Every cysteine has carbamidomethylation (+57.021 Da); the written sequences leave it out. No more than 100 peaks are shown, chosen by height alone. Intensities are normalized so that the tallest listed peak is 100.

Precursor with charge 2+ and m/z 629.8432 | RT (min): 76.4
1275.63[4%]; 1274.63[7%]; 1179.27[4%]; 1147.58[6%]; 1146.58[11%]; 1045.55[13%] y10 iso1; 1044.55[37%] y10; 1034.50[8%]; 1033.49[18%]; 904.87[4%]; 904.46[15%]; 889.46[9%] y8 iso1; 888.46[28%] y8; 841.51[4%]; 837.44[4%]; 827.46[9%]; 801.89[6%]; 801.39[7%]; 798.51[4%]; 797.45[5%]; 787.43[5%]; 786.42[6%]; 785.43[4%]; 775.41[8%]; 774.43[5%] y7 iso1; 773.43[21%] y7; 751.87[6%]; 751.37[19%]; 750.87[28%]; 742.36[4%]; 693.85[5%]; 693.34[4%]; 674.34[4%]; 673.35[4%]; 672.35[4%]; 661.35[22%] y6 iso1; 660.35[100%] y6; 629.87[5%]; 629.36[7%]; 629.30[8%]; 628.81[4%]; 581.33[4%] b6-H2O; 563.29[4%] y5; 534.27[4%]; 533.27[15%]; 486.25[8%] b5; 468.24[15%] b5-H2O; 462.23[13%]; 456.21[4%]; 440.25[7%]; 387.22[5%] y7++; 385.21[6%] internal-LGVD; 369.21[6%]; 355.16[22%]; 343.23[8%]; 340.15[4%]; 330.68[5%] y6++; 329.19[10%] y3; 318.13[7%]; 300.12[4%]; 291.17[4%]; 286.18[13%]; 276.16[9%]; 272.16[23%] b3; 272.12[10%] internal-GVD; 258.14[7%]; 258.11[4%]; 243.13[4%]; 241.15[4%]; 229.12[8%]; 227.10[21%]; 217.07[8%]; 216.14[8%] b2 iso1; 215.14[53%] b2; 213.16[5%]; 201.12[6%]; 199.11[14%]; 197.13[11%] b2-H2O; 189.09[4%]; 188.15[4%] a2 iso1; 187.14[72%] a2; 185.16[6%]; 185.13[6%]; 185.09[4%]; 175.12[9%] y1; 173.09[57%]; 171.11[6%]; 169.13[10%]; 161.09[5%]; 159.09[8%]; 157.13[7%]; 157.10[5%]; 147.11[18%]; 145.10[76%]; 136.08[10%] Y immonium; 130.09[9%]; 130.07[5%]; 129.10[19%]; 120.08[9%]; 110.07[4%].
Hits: {"TLGVDIPAYPGR": 0.99}
Modified residues: none
Chemical formula: C57H91N15O17
Calculated mass: 1257.6717 Da
Matched intensity: 41%
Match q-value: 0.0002
Protein's organism: Phaffia rhodozyma

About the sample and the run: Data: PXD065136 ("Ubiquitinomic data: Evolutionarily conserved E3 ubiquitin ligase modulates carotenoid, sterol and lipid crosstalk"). The sample under study is from Phaffia rhodozyma. Sample conditions: strain: CBS 6938; genotype: wild type; material: cells; time: 12 h culture; extract: K-ε-GG ubiquitin remnant peptide enrichment. For digestion, trypsin was used. Fragmentation: HCD; instrument: Q Exactive HF-X.